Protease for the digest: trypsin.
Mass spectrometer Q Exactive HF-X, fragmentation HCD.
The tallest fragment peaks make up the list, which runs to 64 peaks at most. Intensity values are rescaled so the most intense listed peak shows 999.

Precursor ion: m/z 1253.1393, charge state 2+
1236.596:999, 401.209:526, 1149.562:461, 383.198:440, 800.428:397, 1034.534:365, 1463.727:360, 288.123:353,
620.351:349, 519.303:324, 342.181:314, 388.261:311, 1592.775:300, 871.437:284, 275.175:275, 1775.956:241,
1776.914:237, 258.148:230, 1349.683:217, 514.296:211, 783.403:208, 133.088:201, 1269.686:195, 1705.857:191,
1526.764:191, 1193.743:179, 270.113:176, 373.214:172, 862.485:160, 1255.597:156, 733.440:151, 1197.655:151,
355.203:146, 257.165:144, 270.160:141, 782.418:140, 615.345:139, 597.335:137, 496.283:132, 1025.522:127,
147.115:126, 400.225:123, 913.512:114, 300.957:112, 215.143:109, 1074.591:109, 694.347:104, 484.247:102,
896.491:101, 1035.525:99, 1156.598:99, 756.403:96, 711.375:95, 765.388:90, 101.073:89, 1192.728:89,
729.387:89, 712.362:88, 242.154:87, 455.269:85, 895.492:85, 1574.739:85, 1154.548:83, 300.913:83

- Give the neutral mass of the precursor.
  It is 2504.264 Da, since (m/z − 1.00728) × 2 gives that value.

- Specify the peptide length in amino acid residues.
  Length: 23 residues.

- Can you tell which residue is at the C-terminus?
  Lysine, symbol K.

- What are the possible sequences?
  ADTIITNALENISN[+0.9840]GDELTMIQK (confidence 0.98)

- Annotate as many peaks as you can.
  m/z 147.115: y1
m/z 275.175: y2
m/z 388.261: y3
m/z 519.303: y4
m/z 620.351: y5
m/z 733.440: y6
m/z 862.485: y7
m/z 1034.534: y9
m/z 1149.562: y10
m/z 1236.596: y11
m/z 1349.683: y12
m/z 1463.727: y13
m/z 1592.775: y14
m/z 1705.857: y15
m/z 288.123: b3
m/z 401.209: b4
m/z 514.296: b5
m/z 615.345: b6
m/z 729.387: b7
m/z 800.428: b8
m/z 913.512: b9
m/z 1156.598: b11
m/z 1269.686: b12
m/z 257.165: y2-H2O
m/z 258.148: y2-NH3
m/z 270.113: b3-H2O
m/z 383.198: b4-H2O
m/z 496.283: b5-H2O
m/z 597.335: b6-H2O
m/z 711.375: b7-H2O
m/z 712.362: b7-NH3
m/z 782.418: b8-H2O
m/z 783.403: b8-NH3
m/z 896.491: b9-NH3
m/z 1025.522: b10-NH3
m/z 373.214: a4
m/z 215.143: int. TI
m/z 242.154: int. IQ
m/z 400.225: int. ITNA
m/z 101.073: imm(Q)

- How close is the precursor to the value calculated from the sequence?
  The calculated m/z is 1253.1231, so the error is +12.9 ppm.